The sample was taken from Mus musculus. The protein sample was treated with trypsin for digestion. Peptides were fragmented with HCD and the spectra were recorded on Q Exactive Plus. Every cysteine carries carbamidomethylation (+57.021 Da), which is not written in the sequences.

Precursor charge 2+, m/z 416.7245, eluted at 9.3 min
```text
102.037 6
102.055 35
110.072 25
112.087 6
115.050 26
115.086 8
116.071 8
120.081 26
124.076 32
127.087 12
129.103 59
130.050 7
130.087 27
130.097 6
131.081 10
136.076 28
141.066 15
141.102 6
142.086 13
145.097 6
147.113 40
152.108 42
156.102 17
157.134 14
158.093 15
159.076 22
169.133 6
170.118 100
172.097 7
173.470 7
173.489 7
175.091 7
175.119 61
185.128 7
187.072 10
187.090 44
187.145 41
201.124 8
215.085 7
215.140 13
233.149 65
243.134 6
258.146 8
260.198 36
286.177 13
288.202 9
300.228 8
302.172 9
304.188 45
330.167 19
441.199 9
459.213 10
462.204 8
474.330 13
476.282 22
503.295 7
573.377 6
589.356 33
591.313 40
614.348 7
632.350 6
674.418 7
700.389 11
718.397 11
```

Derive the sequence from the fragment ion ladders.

A precursor at m/z 416.7245 with charge 2+ means a neutral mass of 831.434 Da.

y series | from C-terminus | start H2O + H+ (19.018):
y1 147.113: +128.095 = K
y2 260.198: +113.085 = L/I
y? 474.330: +214.132 = tentatively L/I + T, order unknown
y? 589.356: +115.026 = D
y? 718.397: +129.041 = E
Delta mass, final y ion to intact peptide (MH+): 114.04 = maybe N, or G + G

Reading, N- to C-terminus: (114.04 Da)ED(214.132 Da)LK (unresolved stretches are given as masses). Each L may be isoleucine.

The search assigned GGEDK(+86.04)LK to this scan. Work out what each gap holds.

114.04: GG, 114.043 by calculation
214.132: K(+86.04), 214.132 by calculation
Whole peptide: calculated 831.434 Da, measured 831.434.

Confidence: 0.90
Interpreted peaks: 102.055 = E immonium, 115.050 = b2, 129.103 = y1-H2O, 130.087 = y1-NH3, 147.113 = y1, 260.198 = y2, 286.177 = y4-H2O^2, 474.330 = y3, 589.356 = y4, 700.389 = y5-H2O, 718.397 = y5